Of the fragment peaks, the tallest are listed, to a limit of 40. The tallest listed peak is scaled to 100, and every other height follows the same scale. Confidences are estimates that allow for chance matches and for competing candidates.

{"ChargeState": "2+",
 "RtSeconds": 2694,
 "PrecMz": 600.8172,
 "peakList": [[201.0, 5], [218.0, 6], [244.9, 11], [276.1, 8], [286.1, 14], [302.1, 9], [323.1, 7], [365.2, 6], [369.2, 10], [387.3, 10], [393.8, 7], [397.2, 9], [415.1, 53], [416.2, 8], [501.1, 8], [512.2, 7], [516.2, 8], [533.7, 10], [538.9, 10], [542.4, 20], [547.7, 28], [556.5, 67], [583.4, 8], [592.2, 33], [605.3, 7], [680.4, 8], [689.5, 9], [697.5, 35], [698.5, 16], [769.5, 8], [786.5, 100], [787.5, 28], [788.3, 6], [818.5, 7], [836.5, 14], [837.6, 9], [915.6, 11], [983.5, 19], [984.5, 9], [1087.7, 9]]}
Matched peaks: y7 (786.5), b10²⁺ (556.5), b4 (415.1), y7 isotope (787.5), b9 (983.5), b3 (286.1), b8 (836.5), y8 (915.6), b7²⁺ (369.2), a4 (387.3), b8 isotope (837.6), b9 isotope (984.5), b4-H2O (397.2), y10 (1087.7), y6 (689.5), b4 isotope (416.2), y7-NH3 (769.5), y9²⁺ (516.2), b5 (512.2), b8-H2O (818.5), y7²⁺ (393.8), y3 (365.2), y2 (218.0), y2-NH3 (201.0)
Peptide: IGDEPPKVFQA
Certainty: confident
Elemental formula: C55H85N13O17
Precursor mass error: +1.0 ppm
Intensity explained: 66%
Backbone bonds with an ion: 9 of 10
Protein: Myeloid leukemia factor 1 (MLF1, P58340)
Neutral mass: 1199.620 Da
Stretches of unproven order: P6-K7

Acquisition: organism=Homo sapiens. Proteins were cut into peptides with trypsin. Instrument used: LTQ Orbitrap Velos. Fragmentation used: CID. Fragments were measured at unit resolution, so match them within 0.5 m/z.